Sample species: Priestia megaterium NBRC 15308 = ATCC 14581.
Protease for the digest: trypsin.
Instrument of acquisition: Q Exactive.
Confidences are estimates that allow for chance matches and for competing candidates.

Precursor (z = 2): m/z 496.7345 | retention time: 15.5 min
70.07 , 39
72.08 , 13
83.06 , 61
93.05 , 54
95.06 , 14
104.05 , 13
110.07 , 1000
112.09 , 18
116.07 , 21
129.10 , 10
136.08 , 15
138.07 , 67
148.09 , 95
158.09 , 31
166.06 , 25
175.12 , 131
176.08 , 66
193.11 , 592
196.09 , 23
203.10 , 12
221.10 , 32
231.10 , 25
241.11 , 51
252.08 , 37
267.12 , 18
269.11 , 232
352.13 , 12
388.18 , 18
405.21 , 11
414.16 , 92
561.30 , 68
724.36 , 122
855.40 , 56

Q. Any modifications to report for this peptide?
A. No modifications to list.

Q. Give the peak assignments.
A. y1 +R (175.12), y3 +TE (405.21), y5 +GV (561.30), y6 +Y (724.36), y7 +M (855.40), b2 +HM (269.11), y1-17 (158.09), y3-17 (388.18), b3-18 (414.16), a2 (241.11), TE-28 internal (203.10), TE internal (231.10), MYG internal (352.13), imm V (72.08), imm M (104.05), imm H (110.07), imm R-17 (112.09), imm Y (136.08)

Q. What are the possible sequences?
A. HMYGVTER (0.99)

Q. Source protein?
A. Small ribosomal subunit protein uS4 (rpsD, A0A0B6A8F5), residues 59 to 66.

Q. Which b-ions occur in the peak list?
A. b2.